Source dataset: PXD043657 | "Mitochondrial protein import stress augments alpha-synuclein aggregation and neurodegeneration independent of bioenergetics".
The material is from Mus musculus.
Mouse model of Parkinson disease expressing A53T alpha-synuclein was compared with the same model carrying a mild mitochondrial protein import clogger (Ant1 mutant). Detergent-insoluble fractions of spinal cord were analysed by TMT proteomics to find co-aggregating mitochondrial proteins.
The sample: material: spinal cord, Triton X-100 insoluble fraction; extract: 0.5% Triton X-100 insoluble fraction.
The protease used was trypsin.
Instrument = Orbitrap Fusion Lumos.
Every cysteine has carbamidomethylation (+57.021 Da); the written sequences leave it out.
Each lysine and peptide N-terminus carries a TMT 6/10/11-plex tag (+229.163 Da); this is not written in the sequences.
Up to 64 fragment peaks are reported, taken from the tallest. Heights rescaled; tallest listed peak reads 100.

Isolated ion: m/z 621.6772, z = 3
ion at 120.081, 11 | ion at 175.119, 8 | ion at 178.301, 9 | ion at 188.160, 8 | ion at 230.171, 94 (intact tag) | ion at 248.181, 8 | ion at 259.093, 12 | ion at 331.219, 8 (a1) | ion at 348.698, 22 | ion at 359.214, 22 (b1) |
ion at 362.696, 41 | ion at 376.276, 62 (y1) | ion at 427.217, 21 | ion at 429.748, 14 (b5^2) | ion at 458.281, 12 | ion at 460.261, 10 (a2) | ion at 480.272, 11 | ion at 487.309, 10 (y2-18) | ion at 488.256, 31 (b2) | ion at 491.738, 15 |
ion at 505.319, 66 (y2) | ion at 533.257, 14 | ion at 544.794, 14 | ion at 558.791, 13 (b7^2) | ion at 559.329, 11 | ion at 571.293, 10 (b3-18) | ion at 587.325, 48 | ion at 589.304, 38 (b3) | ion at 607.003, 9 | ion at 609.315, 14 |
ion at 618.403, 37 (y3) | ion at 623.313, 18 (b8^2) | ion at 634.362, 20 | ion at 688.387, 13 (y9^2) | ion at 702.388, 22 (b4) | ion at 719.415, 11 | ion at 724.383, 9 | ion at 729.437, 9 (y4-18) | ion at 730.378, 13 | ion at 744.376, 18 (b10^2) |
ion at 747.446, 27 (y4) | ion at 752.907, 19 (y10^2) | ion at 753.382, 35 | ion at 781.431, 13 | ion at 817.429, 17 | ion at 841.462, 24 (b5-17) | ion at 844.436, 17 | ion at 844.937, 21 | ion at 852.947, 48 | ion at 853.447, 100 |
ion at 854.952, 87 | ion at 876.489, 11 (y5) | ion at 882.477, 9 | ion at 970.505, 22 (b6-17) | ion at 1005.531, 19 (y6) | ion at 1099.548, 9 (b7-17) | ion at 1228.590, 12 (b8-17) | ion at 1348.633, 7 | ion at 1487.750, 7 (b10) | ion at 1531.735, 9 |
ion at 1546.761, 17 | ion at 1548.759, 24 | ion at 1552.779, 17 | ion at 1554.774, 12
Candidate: EETLREEELEK (firm, 99%)
Mods: only the fixed ones
Calculated mass: 1862.0039 Da
Error: +3.2 ppm
Matched intensity: 45%
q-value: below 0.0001
From protein: Small ribosomal subunit protein mS25 (Mrps25, Q9D125)
Residues: 110-120
Species: Mus musculus
Observed mass: 1862.010 Da
Likely also present: VEEHEETFEEK, charge 3, m/z 621.99; its peaks: b2 458.281, b3 587.325, y3 634.362, b4 724.383, y4 781.431, y5 882.477